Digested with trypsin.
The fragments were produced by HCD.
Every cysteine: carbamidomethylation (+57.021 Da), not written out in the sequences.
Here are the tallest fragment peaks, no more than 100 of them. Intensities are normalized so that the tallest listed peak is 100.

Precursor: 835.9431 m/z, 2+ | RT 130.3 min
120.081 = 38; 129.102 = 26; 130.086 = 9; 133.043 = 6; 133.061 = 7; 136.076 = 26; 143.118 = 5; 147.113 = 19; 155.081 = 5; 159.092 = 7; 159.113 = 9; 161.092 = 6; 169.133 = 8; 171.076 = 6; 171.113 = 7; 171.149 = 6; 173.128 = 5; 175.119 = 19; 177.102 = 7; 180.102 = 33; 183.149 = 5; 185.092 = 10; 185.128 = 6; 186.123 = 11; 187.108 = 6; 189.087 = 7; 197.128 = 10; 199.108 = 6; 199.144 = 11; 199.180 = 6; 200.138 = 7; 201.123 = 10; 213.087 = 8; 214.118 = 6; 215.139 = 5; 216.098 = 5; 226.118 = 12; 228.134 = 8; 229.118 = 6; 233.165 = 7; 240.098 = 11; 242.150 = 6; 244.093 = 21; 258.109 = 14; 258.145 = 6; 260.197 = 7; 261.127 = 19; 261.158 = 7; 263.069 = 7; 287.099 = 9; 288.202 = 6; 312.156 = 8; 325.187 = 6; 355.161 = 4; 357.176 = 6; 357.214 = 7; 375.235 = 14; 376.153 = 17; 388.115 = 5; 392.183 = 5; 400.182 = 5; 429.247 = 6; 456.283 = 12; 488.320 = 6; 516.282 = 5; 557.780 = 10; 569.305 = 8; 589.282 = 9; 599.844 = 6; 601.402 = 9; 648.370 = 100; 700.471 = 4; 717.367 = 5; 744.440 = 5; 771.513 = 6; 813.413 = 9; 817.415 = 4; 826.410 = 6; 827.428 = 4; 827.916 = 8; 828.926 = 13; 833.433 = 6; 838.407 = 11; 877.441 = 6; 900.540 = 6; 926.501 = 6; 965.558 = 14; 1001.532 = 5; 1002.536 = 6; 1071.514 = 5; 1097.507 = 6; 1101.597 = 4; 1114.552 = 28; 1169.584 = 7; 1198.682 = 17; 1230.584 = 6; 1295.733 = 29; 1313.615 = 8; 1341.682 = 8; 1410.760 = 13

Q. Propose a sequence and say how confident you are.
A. LM(ox)DPPSNEAVLLSIR
Chance of being right: 99%

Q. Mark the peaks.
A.
y_1 175.119
y_2 288.202
y_3 375.235
y_4 488.320
y_5 601.402
y_6 700.471
y_7 771.513
y_11 1198.682
y_11++ 599.844
y_12 1295.733
y_12++ 648.370
y_13 1410.760
b_2 261.127
b_3 376.153
b_2-CH4SO 197.128
b_3-CH4SO 312.156
precursor-NH3++ 827.428